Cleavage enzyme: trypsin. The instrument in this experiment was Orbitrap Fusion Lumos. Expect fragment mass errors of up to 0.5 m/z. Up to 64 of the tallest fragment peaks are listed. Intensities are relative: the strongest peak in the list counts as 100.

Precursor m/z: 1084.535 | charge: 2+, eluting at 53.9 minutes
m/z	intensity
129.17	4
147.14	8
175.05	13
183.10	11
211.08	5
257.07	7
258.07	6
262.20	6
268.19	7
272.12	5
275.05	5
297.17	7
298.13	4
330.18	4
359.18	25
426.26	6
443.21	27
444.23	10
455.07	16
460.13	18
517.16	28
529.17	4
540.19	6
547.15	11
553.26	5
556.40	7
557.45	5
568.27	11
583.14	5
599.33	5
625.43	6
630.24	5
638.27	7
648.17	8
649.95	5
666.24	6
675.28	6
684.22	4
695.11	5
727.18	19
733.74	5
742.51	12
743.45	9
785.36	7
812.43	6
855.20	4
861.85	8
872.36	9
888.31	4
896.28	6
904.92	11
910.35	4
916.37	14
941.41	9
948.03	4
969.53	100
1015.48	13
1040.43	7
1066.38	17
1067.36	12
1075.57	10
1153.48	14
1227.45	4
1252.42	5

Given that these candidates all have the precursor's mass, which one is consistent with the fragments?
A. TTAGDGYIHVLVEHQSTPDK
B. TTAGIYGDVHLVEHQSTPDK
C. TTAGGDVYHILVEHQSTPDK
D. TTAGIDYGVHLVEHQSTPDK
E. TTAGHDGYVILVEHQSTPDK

Candidate A. Totals of matched b and y ions: 19 for A, 16 for B, 14 for C, 16 for D and 15 for E.

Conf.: 0.99
Peak labels: 443.21 y4-NH3, 359.18 y3, 460.13 y4, 916.37 b9, 1153.48 y10, 1015.48 b10, 175.05 a2, 568.27 y10-H2O²⁺, 547.15 y5, 444.23 y4-NH3 13C, 1075.57 parent-H2O²⁺, 941.41 y8, 147.14 y1, 861.85 y15²⁺, 648.17 b7-H2O, 1040.43 y9, 638.27 a7, 257.07 b3-NH3, 262.20 y2, 666.24 b7, 812.43 y7, 675.28 y6, 948.03 y17²⁺, 888.31 a9, 529.17 y5-H2O